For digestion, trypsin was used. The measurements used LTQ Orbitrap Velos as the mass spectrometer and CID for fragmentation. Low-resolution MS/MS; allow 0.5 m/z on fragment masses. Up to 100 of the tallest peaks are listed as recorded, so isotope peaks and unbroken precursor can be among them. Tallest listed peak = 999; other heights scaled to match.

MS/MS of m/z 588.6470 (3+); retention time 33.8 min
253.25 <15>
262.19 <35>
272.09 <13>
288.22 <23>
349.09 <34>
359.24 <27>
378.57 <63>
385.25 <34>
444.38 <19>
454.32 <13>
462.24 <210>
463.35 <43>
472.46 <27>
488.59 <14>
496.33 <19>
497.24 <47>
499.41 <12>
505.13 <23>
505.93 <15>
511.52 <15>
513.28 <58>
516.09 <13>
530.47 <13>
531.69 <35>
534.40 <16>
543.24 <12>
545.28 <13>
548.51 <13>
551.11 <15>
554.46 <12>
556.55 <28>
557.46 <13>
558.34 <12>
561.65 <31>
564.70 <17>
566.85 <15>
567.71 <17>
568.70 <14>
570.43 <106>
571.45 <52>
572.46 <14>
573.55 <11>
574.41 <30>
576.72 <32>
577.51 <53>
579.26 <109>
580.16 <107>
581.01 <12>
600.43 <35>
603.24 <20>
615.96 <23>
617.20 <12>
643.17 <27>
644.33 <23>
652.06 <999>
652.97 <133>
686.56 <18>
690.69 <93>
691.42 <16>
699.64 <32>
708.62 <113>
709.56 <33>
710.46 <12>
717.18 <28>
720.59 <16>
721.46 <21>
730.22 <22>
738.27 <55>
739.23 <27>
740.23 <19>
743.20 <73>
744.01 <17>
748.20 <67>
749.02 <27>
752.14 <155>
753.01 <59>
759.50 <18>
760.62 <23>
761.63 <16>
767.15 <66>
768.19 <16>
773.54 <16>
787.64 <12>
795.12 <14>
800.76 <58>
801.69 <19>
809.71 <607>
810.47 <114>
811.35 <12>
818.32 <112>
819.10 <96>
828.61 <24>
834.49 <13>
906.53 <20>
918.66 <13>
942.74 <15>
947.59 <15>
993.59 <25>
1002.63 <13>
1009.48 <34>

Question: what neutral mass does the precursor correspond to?
Take the m/z, subtract 1.00728, multiply what remains by 3, and you get 1762.919 Da.

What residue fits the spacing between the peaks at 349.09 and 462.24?
Between the peaks lies a gap of 113.15, matching leucine or isoleucine (L/I), for which the residue mass is 113.08.

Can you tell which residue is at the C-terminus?
Lysine, K.

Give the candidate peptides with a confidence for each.
IRDITRPATYDISDK (0.99)

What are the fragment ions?
y2 = 262.19, y3 = 349.09, b3 = 385.25, y4 = 462.24, y4 M+1 = 463.35, b11 2+ = 652.06, y12 2+ = 690.69, b12 2+ = 708.62, b13 2+ = 752.14, b14 2+ = 809.71, y9 = 1009.48

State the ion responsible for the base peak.
The ion b11 2+ accounts for m/z 652.06: the first 11 residues (IRDITRPATYD), charge 2+.

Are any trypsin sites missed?
It contains 1, located after R2.